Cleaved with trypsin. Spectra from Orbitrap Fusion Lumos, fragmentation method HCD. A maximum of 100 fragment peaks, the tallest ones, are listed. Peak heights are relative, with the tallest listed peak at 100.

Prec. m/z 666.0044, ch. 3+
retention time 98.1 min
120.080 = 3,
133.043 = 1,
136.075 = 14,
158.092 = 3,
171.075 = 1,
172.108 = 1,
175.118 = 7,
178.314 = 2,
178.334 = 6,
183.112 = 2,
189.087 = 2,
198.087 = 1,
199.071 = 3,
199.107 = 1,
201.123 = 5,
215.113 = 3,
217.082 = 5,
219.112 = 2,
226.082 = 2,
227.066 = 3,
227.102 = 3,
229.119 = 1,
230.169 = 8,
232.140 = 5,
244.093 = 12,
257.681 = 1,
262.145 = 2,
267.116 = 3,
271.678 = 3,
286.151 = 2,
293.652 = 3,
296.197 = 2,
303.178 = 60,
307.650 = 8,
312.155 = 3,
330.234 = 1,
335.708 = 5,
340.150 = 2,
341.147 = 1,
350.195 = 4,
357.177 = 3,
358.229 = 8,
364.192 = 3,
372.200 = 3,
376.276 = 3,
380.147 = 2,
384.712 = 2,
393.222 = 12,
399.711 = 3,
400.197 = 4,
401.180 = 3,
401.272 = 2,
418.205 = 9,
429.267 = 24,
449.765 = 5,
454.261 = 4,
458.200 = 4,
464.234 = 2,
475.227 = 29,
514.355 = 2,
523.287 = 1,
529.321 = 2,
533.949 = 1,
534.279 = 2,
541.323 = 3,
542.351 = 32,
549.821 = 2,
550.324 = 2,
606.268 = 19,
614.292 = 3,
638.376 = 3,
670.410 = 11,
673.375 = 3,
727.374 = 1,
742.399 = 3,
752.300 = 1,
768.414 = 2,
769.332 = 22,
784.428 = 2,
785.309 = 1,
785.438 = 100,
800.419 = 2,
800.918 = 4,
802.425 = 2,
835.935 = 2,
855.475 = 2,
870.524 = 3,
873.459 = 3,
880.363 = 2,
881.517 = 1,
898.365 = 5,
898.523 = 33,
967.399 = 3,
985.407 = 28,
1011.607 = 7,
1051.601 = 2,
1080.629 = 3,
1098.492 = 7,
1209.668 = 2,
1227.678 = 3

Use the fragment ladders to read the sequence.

Converting the precursor at m/z 666.0044 (3+) to neutral mass gives 1994.991 Da.

Here is the y series, read from the C-terminus and starting from water plus a proton (19.018):
y1 175.118: +156.100 = R
y2 232.140: +57.022 = G
y3 303.178: +71.038 = A
y4 418.205: +115.027 = tentatively D
y5 475.227: +57.022 = G
y6 606.268: +131.041 = M
y7 769.332: +163.064 = Y
y8 898.365: +129.033 = E
y9 985.407: +87.042 = S
y10 1098.492: +113.085 = L/I
Subtract the last y ion from the whole peptide (MH+): 897.51 = a gap of unknown composition

b series, read from the N-terminus, starting from a proton (1.007):
b1 358.229: +357.222 = Q with the terminal +229.16
b2 429.267: +71.038 = A
b3 542.351: +113.084 = L/I
b4 670.410: +128.059 = Q
b5 785.438: +115.028 = D
b6 898.523: +113.085 = L/I
b7 1011.607: +113.084 = L/I
b9 1227.678: +216.071 = possibly D + T, or E + S

These singly charged ions give only part of the sequence: [+229.1629]-QALQDLLSEYMG<gap 115.027>AGR. L = Leu or Ile.

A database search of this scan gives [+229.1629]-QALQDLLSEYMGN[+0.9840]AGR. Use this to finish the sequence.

- N[+0.9840]: calculated 115.027, observed 115.027
Whole peptide: calculated 1994.993 Da, measured 1994.991.

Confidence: 99%
Annotated peaks: {"175.118": "y1 +R", "232.140": "y2 +G", "303.178": "y3 +A", "418.205": "y4 +N[+0.9840]", "475.227": "y5 +G", "606.268": "y6 +M", "769.332": "y7 +Y", "898.365": "y8 +E", "985.407": "y9 +S", "1098.492": "y10 +L", "358.229": "b1 +[+229.1629]-Q", "429.267": "b2 +A", "542.351": "b3 +L", "670.410": "b4 +Q", "785.438": "b5 +D", "898.523": "b6 +L", "1011.607": "b7 +L", "1227.678": "b9 +SE", "158.092": "y1-NH3", "215.113": "y2-NH3", "286.151": "y3-NH3", "400.197": "y4-H2O", "401.180": "y4-NH3", "458.200": "y5-NH3", "752.300": "y7-NH3", "880.363": "y8-H2O", "967.399": "y9-H2O", "768.414": "b5-NH3", "1080.629": "b8-H2O", "1209.668": "b9-H2O", "330.234": "a1", "401.272": "a2", "514.355": "a3", "870.524": "a6", "183.112": "internal LS-H2O", "189.087": "internal SE-CO", "199.071": "internal SE-H2O", "201.123": "internal LS", "217.082": "internal SE", "229.119": "internal DL", "244.093": "internal QD", "357.177": "internal LQD", "380.147": "internal SEY", "136.075": "Imm-Y", "230.169": "whole tag"}